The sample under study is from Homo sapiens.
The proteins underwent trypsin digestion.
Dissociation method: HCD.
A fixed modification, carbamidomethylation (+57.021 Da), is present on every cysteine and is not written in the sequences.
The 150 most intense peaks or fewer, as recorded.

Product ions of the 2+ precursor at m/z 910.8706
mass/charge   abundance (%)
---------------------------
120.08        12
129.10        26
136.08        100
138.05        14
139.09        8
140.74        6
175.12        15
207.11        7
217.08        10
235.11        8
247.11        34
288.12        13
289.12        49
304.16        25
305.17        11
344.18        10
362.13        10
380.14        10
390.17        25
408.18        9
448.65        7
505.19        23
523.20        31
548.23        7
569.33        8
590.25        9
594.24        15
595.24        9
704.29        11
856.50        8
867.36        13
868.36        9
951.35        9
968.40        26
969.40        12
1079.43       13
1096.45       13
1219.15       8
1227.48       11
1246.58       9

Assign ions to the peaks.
{"136.08": "Y immonium", "289.12": "b2-H2O+", "523.20": "b4+", "968.40": "y8+", "304.16": "y2+", "390.17": "b3-H2O+", "505.19": "b4-H2O+", "175.12": "y1+", "594.24": "b5+", "867.36": "y7+", "1079.43": "y9-NH3+", "288.12": "int(TDA)", "1096.45": "y9+", "969.40": "y8+ 13C", "704.29": "y6+", "305.17": "y2+ 13C", "362.13": "int(YTD-H2O)", "217.08": "int(TD)", "380.14": "int(YTD)", "408.18": "b3+", "868.36": "y7+ 13C", "595.24": "b5+ 13C", "590.25": "y5+"}

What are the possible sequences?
{"(ac)-TYTDAMQTYNGNDER": 0.99}